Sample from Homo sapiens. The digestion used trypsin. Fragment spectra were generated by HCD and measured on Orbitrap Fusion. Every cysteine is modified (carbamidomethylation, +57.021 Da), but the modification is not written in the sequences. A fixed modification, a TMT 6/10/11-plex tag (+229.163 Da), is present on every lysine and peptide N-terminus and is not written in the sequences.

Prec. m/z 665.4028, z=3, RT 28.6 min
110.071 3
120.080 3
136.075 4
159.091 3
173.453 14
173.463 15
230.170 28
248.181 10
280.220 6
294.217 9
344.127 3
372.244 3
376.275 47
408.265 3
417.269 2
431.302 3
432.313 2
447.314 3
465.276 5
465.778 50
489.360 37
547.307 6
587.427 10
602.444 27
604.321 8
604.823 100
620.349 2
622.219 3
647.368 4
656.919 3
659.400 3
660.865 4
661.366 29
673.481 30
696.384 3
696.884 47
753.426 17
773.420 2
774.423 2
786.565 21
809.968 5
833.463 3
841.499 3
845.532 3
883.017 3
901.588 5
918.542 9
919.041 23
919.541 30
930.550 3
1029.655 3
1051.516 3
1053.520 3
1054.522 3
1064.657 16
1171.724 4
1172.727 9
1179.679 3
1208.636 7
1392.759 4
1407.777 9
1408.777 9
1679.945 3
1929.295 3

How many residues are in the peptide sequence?
11 residues.

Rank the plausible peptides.
KPMDYDIALLK - almost certain

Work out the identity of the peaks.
[(604.823, "b6^2"), (465.778, "b4^2"), (376.275, "y1"), (696.884, "b8^2"), (489.360, "y2"), (673.481, "y4"), (661.366, "b7^2"), (230.170, "cleaved tag"), (602.444, "y3"), (786.565, "y5"), (753.426, "b9^2"), (1064.657, "y7"), (587.427, "b1"), (1408.777, "y10 isotope"), (1407.777, "y10"), (294.217, "b1^2"), (1208.636, "b6"), (547.307, "b5^2"), (901.588, "y6"), (809.968, "b10^2"), (1392.759, "b8"), (136.075, "Imm-Y"), (659.400, "prec-18^3"), (408.265, "b3^2"), (344.127, "internal-PMD"), (622.219, "internal-PMDYD"), (1179.679, "y8"), (930.550, "b4")]

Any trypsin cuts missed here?
Missed sites: 0.

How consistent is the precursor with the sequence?
By calculation the m/z is 665.4036, which means an error of -1.2 ppm.

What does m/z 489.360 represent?
What appears at m/z 489.360 is y2, namely the last 2 residues (LK), charge 1+.

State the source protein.
Ovochymase-2 (OVCH2, Q7RTZ1), residues 137 to 147.